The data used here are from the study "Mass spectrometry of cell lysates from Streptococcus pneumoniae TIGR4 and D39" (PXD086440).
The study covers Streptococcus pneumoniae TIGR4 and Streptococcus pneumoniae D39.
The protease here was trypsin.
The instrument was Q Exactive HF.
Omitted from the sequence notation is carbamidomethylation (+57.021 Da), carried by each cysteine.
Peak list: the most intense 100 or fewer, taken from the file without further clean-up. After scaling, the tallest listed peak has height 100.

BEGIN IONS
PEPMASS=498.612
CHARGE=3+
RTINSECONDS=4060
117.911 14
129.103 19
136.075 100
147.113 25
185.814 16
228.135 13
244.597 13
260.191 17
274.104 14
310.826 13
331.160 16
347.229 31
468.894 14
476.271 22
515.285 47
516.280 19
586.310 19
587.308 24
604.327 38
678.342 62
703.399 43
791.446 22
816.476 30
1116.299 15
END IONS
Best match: KSDALYLVQESIK
Conf.: 0.99
PTMs: none
Elemental formula: C67H112N16O22
Calculated mass: 1492.8137 Da
Intensity explained: 78%
Cleavages seen: 8 of 12
Source protein: Oligopeptide-binding protein AliA (aliA, P35592)
Taxon: Streptococcus pneumoniae
Residues the ladder does not order: K1-D3, A4-L5, S11-I12
Assignments:
147.113 y1
347.229 y3
476.271 y4
604.327 y5
703.399 y6
816.476 y7
331.160 b3
515.285 b5
678.342 b6
129.103 y1-H2O
586.310 y5-H2O
587.308 y5-NH3
228.135 internal VQ
274.104 internal SDA
136.075 immonium Y